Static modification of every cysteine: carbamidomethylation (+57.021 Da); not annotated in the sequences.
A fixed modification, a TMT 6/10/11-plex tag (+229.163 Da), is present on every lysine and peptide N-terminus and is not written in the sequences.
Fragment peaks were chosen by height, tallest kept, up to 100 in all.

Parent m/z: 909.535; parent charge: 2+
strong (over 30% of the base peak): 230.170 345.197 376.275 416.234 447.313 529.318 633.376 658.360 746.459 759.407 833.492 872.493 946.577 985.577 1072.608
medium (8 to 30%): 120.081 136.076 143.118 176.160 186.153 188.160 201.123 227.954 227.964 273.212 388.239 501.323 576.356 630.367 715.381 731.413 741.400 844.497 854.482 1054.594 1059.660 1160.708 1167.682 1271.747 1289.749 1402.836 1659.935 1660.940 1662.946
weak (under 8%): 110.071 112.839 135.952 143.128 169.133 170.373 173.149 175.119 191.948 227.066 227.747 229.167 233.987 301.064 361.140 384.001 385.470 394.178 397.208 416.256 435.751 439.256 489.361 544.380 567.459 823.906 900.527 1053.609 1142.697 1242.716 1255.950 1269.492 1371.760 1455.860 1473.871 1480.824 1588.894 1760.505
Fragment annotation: 376.275: y_1 +K | 447.313: y_2 +A | 576.356: y_3 +E | 633.376: y_4 +G | 746.459: y_5 +L | 833.492: y_6 +S | 946.577: y_7 +L | 1059.660: y_8 +L | 1160.708: y_9 +T | 1289.749: y_10 +E | 1402.836: y_11 +I | 1473.871: y_12 +A | 345.197: b_1 +D | 416.234: b_2 +A | 529.318: b_3 +I | 658.360: b_4 +E | 759.407: b_5 +T | 872.493: b_6 +L | 985.577: b_7 +L | 1072.608: b_8 +S | 1242.716: b_10 +LG | 1371.760: b_11 +E | 1142.697: y_9-H2O | 1271.747: y_10-H2O | 1455.860: y_12-H2O | 741.400: b_5-H2O | 854.482: b_6-H2O | 1054.594: b_8-H2O | 1167.682: b_9-H2O | 388.239: a_2 | 501.323: a_3 | 630.367: a_4 | 731.413: a_5 | 844.497: a_6 | 900.527: prec-H2O++ | 201.123: int. LS | 230.170: tag ion
Shortlist:
1) DAIETLLSLGEAK (prob. 99%)
Mods: only the fixed ones
Intensity explained: 78%
Cleavages seen: 12 of 12
Protein match: Signal recognition particle subunit SRP72 (Srp72, Q5BHY9)
Organism: Drosophila melanogaster
Precursor neutral mass: 1817.055 Da

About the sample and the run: The biological material was derived from Drosophila melanogaster. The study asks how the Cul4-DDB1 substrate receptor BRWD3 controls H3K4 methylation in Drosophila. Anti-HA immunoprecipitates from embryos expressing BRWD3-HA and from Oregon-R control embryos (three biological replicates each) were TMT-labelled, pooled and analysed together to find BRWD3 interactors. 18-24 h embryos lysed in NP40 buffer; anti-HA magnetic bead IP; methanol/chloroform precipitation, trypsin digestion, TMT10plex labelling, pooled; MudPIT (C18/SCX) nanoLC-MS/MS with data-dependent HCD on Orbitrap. The sample: material: embryos; time: 18-24 h after egg laying; extract: anti-HA immunoprecipitation; mixed conditions: BRWD3-HA IP and Oregon-R control IP, 3 replicates each. Protease: trypsin. Fragmentation: HCD; instrument: Orbitrap Fusion.